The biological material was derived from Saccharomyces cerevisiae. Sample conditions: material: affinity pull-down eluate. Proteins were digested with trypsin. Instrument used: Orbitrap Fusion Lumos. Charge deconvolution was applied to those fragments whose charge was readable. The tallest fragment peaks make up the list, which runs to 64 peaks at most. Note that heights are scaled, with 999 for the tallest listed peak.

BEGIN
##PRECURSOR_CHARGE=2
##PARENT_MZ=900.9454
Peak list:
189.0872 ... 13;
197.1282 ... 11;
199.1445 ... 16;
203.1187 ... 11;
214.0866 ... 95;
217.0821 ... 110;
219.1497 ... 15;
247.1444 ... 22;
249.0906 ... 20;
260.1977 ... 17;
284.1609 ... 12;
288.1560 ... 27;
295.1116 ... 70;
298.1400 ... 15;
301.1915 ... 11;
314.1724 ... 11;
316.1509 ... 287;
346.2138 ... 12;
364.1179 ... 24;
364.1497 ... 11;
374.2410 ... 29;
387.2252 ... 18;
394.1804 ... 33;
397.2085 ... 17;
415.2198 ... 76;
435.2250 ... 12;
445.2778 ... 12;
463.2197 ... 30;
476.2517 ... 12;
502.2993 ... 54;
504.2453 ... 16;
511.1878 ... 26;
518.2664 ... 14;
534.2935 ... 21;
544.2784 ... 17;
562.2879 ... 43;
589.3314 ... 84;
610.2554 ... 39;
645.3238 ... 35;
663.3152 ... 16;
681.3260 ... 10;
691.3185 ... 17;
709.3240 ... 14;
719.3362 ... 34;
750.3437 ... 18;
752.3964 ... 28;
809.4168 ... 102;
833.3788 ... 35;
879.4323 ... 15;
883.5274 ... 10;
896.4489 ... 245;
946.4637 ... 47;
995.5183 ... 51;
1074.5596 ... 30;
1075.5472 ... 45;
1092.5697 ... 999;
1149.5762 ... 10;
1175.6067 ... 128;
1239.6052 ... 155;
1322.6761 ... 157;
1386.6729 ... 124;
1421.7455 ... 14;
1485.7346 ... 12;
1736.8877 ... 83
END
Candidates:
1) TDVVFM[+15.9949]PVSGYSGANLK, firm
PTMs: oxidation on M6
Calculated monoisotopic mass: 1799.8764 Da
Explained intensity: 85%
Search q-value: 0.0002
Protein match: Eukaryotic peptide chain release factor GTP-binding subunit (SUP35, P05453)
Residues: 440-456
Taxon: Saccharomyces cerevisiae
Order taken from the database: T1-D2, L16-K17
Identified fragments:
ion	m/z
a2	189.0872
internal PV	197.1282
internal VV	199.1445
b2	217.0821
internal VF-CO	219.1497
internal VF	247.1444
y2	260.1977
internal PVS	284.1609
a3	288.1560
internal FM[+15.9949]	295.1116
b3-H2O	298.1400
internal DVV	314.1724
b3	316.1509
internal VVF	346.2138
y3	374.2410
a4	387.2252
internal VFM[+15.9949]	394.1804
b4-H2O	397.2085
b4	415.2198
y4	445.2778
y5	502.2993
internal PVSGY	504.2453
a5	534.2935
b5-H2O	544.2784
b5	562.2879
y6	589.3314
b6-CH4SO	645.3238
a6	681.3260
b6-H2O	691.3185
b6	709.3240
y7	752.3964
y8	809.4168
y9	896.4489
y10	995.5183
y11-H2O	1074.5596
y11-NH3	1075.5472
y11	1092.5697
y12-CH4SO	1175.6067
y12	1239.6052
y13-CH4SO	1322.6761
y13	1386.6729
y14-CH4SO	1421.7455
y14	1485.7346